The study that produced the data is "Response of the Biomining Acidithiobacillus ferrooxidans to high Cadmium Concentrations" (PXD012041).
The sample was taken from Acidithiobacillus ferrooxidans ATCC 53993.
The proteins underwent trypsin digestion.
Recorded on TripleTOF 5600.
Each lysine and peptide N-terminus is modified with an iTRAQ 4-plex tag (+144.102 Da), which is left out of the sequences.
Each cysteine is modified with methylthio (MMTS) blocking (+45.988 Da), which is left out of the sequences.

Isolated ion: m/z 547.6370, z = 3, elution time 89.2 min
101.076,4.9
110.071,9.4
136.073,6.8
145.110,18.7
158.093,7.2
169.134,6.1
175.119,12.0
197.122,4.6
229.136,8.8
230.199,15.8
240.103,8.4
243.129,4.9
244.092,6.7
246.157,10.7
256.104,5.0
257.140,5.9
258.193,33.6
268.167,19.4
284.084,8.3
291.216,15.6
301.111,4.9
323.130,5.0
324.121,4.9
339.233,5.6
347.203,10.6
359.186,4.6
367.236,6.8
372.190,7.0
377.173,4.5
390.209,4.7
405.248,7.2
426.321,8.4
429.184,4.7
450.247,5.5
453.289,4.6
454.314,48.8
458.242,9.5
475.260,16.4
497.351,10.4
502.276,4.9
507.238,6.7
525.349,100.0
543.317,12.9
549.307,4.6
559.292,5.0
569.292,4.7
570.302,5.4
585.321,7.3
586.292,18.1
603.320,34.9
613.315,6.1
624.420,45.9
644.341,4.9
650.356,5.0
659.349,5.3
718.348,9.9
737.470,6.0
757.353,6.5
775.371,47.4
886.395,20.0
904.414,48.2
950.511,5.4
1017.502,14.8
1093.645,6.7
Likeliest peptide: LPVAVIEGDQQTAR
Assignment confidence: firm, 99%
Molecular formula: C68[13C]3H121N20[15N]O23
Monoisotopic mass: 1639.9015 Da
Bonds covered: 12 of 13
Protein match: Hydrogenase maturation factor HypB (hypB, A0A2W1K1I4)
Location: 103-116
Species: Acidithiobacillus ferrooxidans
Precursor neutral mass: 1639.889 Da
Identified fragments:
* 175.119 = y(1)
* 246.157 = y(2)
* 347.203 = y(3)
* 475.260 = y(4)
* 603.320 = y(5)
* 718.348 = y(6)
* 775.371 = y(7)
* 904.414 = y(8)
* 1017.502 = y(9)
* 258.193 = b(1)
* 454.314 = b(3)
* 525.349 = b(4)
* 624.420 = b(5)
* 158.093 = y(1)-NH3
* 458.242 = y(4)-NH3
* 586.292 = y(5)-NH3
* 757.353 = y(7)-H2O
* 886.395 = y(8)-H2O
* 230.199 = a(1)
* 426.321 = a(3)
* 244.092 = internal DQ
* 268.167 = internal PVA
* 301.111 = internal GDQ
* 367.236 = internal PVAV
* 145.110 = cleaved tag